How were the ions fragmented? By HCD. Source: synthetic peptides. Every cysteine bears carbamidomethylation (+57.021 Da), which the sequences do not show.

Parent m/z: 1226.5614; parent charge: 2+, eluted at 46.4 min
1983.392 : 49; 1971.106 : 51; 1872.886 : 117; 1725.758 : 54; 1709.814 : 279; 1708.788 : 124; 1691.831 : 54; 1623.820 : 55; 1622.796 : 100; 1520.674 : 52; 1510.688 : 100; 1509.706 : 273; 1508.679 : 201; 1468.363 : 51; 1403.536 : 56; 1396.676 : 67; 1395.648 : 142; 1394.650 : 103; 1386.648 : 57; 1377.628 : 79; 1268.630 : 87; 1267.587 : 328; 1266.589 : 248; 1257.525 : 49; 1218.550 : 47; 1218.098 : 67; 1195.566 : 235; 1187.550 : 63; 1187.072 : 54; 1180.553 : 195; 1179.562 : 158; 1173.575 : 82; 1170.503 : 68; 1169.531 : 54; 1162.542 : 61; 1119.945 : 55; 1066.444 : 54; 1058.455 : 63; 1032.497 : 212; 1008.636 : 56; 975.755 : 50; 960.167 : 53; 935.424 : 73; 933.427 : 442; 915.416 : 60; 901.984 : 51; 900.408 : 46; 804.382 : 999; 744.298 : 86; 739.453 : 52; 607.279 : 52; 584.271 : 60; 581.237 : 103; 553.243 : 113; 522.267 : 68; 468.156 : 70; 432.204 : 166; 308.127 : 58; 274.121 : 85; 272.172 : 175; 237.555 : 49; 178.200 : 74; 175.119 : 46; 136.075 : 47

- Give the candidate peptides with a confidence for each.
  LCSGYYSLNQSFVEPFQCPR
Match confidence: 0.99

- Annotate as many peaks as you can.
  136.075	imm(Y)
175.119	y(1)
272.172	y(2)
274.121	b(2)
432.204	y(3)
468.156	internal CSGY
553.243	a(5)
581.237	b(5)
744.298	b(6)
804.382	y(6)
915.416	y(7)-H2O
933.427	y(7)
1032.497	y(8)
1058.455	b(9)
1162.542	y(9)-NH3
1179.562	y(9)
1266.589	y(10)
1267.587	y(10) 13C
1377.628	y(11)-NH3
1394.650	y(11)
1395.648	y(11) 13C
1508.679	y(12)
1708.788	y(14)